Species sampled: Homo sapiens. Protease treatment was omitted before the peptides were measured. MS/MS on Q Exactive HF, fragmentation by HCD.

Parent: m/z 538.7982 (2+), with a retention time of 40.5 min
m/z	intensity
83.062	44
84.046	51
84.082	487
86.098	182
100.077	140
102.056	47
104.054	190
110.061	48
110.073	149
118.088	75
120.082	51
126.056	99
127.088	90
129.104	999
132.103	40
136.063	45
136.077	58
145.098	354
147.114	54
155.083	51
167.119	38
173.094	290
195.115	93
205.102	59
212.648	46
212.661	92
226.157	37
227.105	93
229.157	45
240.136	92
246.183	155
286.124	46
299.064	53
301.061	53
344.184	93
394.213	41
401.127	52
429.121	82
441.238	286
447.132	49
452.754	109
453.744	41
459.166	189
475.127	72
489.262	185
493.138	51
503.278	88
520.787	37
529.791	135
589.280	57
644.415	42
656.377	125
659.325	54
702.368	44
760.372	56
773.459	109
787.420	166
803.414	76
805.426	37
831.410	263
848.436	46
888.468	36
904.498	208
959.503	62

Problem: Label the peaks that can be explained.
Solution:
118.088 y1 +V
246.183 y2 +K
644.415 y5 +RLE
773.459 y6 +E
904.498 y7 +M
452.754 y7(2+)
503.278 y8(2+) +T
173.094 b2 +AT
589.280 b5 +MER
702.368 b6 +L
831.410 b7 +E
959.503 b8 +K
100.077 y1-H2O
229.157 y2-NH3
155.083 b2-H2O
286.124 b3-H2O
145.098 a2
803.414 a7
529.791 p-H2O(2+)
84.046 imm E-H2O
84.082 imm K-NH3
86.098 imm L/I
102.056 imm E
104.054 imm M

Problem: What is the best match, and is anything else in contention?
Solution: ATMERLEKV 99%

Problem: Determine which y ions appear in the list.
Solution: y1, y2, y5, y6, y7 and y8.

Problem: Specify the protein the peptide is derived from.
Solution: Alpha-catulin (CTNNAL1, Q9UBT7), residues 176 to 184.

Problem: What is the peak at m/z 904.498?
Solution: m/z 904.498 is identified as y7, representing the last 7 residues (MERLEKV), charge 1+.